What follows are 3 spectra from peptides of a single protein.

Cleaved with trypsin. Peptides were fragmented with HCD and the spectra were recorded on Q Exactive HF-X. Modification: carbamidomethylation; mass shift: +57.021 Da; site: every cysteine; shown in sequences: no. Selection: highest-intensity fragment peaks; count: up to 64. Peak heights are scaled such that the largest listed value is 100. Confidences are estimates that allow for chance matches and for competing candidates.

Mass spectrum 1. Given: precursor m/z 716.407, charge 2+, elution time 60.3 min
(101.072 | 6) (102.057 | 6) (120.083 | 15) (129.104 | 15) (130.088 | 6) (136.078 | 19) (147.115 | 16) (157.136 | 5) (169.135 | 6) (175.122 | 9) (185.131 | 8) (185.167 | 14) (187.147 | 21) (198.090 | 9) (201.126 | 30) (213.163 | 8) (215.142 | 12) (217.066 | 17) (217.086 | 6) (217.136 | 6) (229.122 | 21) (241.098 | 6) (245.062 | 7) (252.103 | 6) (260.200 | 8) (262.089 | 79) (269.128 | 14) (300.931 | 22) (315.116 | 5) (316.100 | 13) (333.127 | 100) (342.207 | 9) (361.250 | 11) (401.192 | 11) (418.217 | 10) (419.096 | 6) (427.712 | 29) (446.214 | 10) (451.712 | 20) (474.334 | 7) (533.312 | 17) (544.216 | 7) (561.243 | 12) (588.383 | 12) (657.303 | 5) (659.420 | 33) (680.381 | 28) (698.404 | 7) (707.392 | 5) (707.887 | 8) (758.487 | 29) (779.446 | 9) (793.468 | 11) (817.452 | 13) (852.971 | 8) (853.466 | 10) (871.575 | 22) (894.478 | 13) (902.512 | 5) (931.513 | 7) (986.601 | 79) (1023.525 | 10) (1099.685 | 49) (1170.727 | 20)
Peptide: M(+15.99)NAIDLVANLTLK
How sure: very strong
Lower-ranked matches: none in contention
What each peak is:
m/z 129.10: y1-H2O+
m/z 130.09: y1-NH3+
m/z 147.12: y1+
m/z 157.14: int(AI-CO)
m/z 185.13: int(AI)
m/z 185.17: int(LV-CO)
m/z 187.15: int(LT-CO)
m/z 198.09: b2-CH4SO+
m/z 201.13: int(ID-CO)
m/z 213.16: int(LV)
m/z 215.14: int(LT)
m/z 229.12: int(ID)
m/z 245.06: b2-NH3+
m/z 260.20: y2+
m/z 262.09: b2+
m/z 269.13: b3-CH4SO+
m/z 315.12: b3-H2O+
m/z 316.10: b3-NH3+
m/z 333.13: b3+
m/z 342.21: int(IDL)
m/z 361.25: y3+
m/z 418.22: a4+
m/z 446.21: b4+
m/z 474.33: y4+
m/z 544.22: b5-NH3+
m/z 561.24: b5+
m/z 588.38: y5+
m/z 657.30: b6-NH3+
m/z 659.42: y6+
m/z 707.89: prec-NH3++
m/z 758.49: y7+
m/z 871.58: y8+
m/z 894.48: b9-CH4SO+
m/z 986.60: y9+
m/z 1099.69: y10+
m/z 1170.73: y11+

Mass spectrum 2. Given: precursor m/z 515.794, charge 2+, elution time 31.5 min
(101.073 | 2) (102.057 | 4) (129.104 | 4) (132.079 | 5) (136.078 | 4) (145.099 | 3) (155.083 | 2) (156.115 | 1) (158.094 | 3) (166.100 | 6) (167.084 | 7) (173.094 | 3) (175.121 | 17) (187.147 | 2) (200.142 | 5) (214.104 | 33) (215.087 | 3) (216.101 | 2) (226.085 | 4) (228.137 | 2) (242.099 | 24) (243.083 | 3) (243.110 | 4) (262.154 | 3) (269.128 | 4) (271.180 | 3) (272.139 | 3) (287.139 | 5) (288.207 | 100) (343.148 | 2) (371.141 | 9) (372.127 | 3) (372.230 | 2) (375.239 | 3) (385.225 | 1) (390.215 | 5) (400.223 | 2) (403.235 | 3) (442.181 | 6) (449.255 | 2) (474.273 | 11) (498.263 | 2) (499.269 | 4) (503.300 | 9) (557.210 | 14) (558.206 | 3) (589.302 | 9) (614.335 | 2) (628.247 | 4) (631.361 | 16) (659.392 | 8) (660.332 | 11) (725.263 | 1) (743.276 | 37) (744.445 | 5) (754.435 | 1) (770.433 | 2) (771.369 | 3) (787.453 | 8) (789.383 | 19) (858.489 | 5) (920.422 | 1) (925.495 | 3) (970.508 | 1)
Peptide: ATNIQITNR
How sure: very strong
Lower-ranked matches: none in contention
What each peak is:
m/z 101.07: imm. Q
m/z 145.10: a2+
m/z 155.08: b2-H2O+
m/z 158.09: y1-NH3+
m/z 173.09: b2+
m/z 175.12: y1+
m/z 269.13: b3-H2O+
m/z 272.14: y2-NH3+
m/z 287.14: b3+
m/z 372.23: a4+
m/z 390.22: y3+
m/z 400.22: b4+
m/z 503.30: y4+
m/z 614.34: y5-NH3+
m/z 631.36: y5+
m/z 744.45: y6+
m/z 858.49: y7+

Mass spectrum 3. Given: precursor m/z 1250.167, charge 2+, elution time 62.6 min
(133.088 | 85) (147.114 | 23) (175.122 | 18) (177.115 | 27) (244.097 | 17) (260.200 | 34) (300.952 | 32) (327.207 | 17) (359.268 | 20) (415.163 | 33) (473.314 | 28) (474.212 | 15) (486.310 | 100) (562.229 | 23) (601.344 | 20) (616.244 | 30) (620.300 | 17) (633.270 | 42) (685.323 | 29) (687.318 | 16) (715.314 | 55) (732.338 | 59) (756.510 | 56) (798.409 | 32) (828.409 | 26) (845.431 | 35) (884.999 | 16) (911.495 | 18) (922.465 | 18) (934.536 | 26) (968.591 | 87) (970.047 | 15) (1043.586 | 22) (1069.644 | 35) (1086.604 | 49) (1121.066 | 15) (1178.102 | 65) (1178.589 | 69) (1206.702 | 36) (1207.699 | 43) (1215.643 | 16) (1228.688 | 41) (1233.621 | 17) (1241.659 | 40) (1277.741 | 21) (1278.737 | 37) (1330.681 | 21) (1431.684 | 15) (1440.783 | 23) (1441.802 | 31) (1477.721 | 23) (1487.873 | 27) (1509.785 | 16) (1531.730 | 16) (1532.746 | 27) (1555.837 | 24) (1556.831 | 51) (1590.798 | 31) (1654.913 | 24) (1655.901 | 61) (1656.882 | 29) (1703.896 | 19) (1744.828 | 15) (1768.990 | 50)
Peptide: GNQDFAVIVDYAHTPDGLLNVLK
How sure: very strong
Lower-ranked matches: none in contention
What each peak is:
m/z 147.11: y1+
m/z 260.20: y2+
m/z 327.21: int(LNV)
m/z 359.27: y3+
m/z 415.16: b4+
m/z 473.31: y4+
m/z 562.23: b5+
m/z 616.24: b6-NH3+
m/z 633.27: b6+
m/z 715.31: b7-NH3+
m/z 732.34: b7+
m/z 756.51: y7+
m/z 828.41: b8-NH3+
m/z 845.43: b8+
m/z 968.59: y9+
m/z 1069.64: y10+
m/z 1206.70: y11+
m/z 1207.70: y11+ isotope
m/z 1241.66: prec-NH3++
m/z 1277.74: y12+
m/z 1440.78: y13+
m/z 1531.73: b14+
m/z 1532.75: b14+ isotope
m/z 1555.84: y14+
m/z 1654.91: y15+

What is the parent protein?
UDP-N-acetylmuramoyl-L-alanyl-D-glutamate--2,6-diaminopimelate ligase (murE, A0AAW8RCS5, Carnobacterium divergens).

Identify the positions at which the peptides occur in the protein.
MNAIDLVANLTLK (1-13), ATNIQITNR (271-279), GNQDFAVIVDYAHTPDGLLNVLK (343-365).

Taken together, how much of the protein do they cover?
Covered: 45 of 491 residues = 9%.